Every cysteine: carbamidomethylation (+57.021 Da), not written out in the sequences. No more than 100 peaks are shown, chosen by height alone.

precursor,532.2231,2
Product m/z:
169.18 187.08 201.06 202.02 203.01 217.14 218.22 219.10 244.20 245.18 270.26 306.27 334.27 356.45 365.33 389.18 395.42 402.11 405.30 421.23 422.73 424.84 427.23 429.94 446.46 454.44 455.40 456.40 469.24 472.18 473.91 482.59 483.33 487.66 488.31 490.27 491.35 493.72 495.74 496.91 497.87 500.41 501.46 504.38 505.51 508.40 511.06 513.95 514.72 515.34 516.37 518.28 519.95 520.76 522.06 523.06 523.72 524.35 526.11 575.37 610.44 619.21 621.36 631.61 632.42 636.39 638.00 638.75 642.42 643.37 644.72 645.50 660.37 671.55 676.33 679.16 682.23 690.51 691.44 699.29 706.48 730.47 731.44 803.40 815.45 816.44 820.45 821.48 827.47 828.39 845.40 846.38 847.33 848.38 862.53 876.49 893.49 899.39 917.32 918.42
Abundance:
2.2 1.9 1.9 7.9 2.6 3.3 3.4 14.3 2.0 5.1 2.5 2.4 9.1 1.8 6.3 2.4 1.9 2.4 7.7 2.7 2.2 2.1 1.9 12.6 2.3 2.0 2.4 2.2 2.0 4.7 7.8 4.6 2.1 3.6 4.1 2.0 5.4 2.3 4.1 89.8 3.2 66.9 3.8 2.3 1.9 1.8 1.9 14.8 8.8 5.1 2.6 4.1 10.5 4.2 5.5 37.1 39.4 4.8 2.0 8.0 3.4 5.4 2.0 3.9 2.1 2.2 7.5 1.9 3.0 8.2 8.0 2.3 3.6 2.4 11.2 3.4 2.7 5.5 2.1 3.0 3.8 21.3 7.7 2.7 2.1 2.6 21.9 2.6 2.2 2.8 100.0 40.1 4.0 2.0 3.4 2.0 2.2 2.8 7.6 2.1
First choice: AM[Oxidation]DSDYFAK
Match probability: 99%
Mods: oxidation on M2
Theoretical neutral mass: 1062.4328 Da
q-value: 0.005
Precursor neutral mass: 1062.432 Da
Residues the ladder does not order: D5-Y6
Marked peaks: y2 at 218.22; b2 at 219.10; a3 at 306.27; b3 at 334.27; y3 at 365.33; b4 at 421.23; y8(2+) at 496.91; b5-H2O at 518.28; precursor-H2O(2+) at 523.06; y5 at 643.37; b6 at 699.29; y6 at 730.47; y6 13C at 731.44; y7-H2O at 827.47; y7 at 845.40; b8-H2O at 899.39; b8 at 917.32; b8 13C at 918.42

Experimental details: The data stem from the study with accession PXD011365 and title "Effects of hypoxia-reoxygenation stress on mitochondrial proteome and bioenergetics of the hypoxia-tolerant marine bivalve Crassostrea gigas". The sample was sourced from Magallana gigas. Recorded for this sample: material: gill mitochondria; extract: phosphoprotein-enriched mitochondrial proteins. Peptides were produced with trypsin as the protease. Expect fragment mass errors of up to 0.5 m/z.